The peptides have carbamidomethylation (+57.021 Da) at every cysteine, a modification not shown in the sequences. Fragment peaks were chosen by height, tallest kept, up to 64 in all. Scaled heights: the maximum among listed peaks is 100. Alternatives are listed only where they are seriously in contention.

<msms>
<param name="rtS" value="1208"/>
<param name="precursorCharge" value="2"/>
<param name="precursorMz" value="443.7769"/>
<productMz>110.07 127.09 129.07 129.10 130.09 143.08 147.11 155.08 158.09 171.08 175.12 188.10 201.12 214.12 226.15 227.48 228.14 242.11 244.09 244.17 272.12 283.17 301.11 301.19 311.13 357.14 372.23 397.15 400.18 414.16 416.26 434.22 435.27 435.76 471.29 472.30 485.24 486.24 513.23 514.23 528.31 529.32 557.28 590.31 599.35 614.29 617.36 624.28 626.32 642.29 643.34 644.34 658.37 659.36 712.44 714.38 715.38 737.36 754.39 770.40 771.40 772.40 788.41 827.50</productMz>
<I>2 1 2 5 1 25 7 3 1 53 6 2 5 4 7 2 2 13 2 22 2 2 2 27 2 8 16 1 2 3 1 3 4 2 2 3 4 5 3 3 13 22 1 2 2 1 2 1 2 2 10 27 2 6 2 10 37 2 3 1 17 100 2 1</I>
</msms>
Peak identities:
y1+ +R: 175.12
y5+: 617.36
b5+: 599.35
b6+ +L: 712.44
y1-NH3+: 158.09
prec-NH3++: 435.27
Leading candidate: RLSELLR - about even
Neutral mass: 885.539 Da

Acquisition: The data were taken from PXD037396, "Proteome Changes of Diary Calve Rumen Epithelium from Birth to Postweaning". The specimen is from Bos taurus. Recorded for this sample: strain: Holstein; material: rumen epithelium. Peptides were generated by digestion with trypsin. MS instrument: Q Exactive HF | fragmentation: HCD.